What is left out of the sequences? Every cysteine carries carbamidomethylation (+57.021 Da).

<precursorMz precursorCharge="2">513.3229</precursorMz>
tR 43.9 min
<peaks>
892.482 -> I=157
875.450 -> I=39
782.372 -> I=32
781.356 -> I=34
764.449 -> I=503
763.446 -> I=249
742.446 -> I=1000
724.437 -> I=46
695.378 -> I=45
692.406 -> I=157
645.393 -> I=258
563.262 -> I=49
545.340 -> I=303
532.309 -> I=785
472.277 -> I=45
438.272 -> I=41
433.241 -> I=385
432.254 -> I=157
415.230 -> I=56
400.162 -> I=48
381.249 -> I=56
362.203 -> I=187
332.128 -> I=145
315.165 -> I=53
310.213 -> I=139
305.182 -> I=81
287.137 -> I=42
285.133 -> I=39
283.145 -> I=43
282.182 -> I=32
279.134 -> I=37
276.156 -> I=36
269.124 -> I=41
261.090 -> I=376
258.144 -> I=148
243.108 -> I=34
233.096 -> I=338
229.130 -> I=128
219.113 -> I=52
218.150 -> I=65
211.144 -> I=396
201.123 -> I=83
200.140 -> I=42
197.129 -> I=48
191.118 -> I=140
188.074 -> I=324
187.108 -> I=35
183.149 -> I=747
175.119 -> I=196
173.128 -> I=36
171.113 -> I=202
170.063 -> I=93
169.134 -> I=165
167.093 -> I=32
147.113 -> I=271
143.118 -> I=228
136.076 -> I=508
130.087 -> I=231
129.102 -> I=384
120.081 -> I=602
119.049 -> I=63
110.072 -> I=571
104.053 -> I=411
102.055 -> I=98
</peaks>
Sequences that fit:
#1 LGIPIVAGSAK - 99%
Elemental formula: C47H84N12O13
Source protein: Ferrous iron transport protein B (feoB, S5ZS37)
Protein positions: 138-148
Order not fixed by the main ion series: L1-G2
Ion assignments: 129.10 [y1-H2O]; 130.09 [y1-NH3]; 143.12 [a2]; 147.11 [y1]; 171.11 [b2]; 200.14 [y2-H2O]; 201.12 [y2-NH3]; 218.15 [y2]; 258.14 [y6-NH3 2+]; 287.14 [int. AGSA]; 305.18 [y3]; 310.21 [int. PIV]; 315.17 [int. VAGS]; 362.20 [y4]; 381.25 [b4]; 415.23 [y5-H2O]; 433.24 [y5]; 438.27 [int. PIVAG]; 532.31 [y6]; 645.39 [y7]; 724.44 [y8-H2O]; 742.45 [y8]

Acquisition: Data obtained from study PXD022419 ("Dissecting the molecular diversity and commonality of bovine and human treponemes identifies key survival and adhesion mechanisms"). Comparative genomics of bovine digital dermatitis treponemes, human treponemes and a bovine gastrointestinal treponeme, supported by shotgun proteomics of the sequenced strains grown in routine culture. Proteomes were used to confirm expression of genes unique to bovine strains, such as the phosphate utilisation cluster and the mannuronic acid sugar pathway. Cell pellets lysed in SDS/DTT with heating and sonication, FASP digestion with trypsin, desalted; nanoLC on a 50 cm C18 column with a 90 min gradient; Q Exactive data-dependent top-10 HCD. Experimental condition: organism: Treponema pedis; material: cell pellet. Enzymatic digestion was performed using trypsin. The peptides were measured on Q Exactive.